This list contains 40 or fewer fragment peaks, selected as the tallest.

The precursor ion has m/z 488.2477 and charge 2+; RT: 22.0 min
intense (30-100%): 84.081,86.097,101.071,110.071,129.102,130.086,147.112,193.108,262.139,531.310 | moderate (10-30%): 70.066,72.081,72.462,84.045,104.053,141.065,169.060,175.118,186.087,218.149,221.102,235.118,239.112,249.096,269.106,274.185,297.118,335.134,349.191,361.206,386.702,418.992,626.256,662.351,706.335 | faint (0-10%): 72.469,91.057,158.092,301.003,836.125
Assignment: ANQMGLVDK (0.99)
Theoretical neutral mass: 974.4855 Da; Intensity explained: 54%; Cleavages seen: 6 of 8; Protein match: Transcription termination/antitermination protein NusG (nusG, A0A0K2G9J3); Taxon: Nitrospira moscoviensis; Order taken from the database: A1-N2, G5-L6
Peak annotations: 147.112 = y1 | 262.139 = y2 | 361.206 = y3 | 531.310 = y5 | 662.351 = y6 | 186.087 = b2 | 129.102 = y1-H2O | 130.086 = y1-NH3 | 386.702 = y7-H2O++ | 169.060 = b2-NH3 | 297.118 = b3-NH3 | 158.092 = a2 | 72.081 = immonium V | 84.045 = immonium Q-NH3 | 84.081 = immonium K-NH3 | 86.097 = immonium L/I | 101.071 = immonium Q | 104.053 = immonium M

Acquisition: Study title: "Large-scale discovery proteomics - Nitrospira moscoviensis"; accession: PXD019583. In terms of species, the sample is from Nitrospira moscoviensis. Digestion enzyme: trypsin. Analysis was carried out on Q Exactive.